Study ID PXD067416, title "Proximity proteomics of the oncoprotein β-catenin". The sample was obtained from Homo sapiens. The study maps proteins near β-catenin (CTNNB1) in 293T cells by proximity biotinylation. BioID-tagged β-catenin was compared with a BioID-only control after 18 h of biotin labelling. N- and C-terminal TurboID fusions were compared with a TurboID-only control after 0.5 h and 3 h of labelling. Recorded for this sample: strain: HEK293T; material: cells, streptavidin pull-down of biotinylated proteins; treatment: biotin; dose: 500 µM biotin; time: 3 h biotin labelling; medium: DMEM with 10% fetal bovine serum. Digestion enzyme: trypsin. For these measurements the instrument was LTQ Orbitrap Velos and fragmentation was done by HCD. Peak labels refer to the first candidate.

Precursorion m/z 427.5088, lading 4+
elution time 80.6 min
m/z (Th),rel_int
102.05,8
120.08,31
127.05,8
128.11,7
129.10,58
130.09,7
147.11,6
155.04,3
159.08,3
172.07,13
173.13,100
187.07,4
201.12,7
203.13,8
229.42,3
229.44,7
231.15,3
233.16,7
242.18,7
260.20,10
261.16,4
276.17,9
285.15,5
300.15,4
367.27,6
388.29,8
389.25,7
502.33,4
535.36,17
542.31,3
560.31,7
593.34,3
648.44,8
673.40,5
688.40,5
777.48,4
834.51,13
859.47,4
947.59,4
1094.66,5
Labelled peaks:
  147.11 y1 +K
  260.20 y2 +L
  388.29 y3 +K
  535.36 y4 +F
  648.44 y5 +L
  777.48 y6 +E
  834.51 y7 +G
  947.59 y8 +I
  1094.66 y9 +F
  201.12 b2 +SL
  129.10 y1-18
  130.09 y1-17
  242.18 y2-18
  173.13 a2
  159.08 int. GE-28
  172.07 int. GN
  187.07 int. GE
  233.16 int. FI-28
  261.16 int. FI
  276.17 int. KF
  285.15 int. LGN
  300.15 int. IGE
  389.25 int. IKF
  502.33 int. IKFI
  102.05 immonium E
  120.08 immonium F
Proposed sequence: SLGNIKFIGELFKLK (prob. 0.70); or SIGNIKFIGELFKLK (prob. 0.30)
These differ only by I and L, which have the same mass.
Observed mass: 1706.006 Da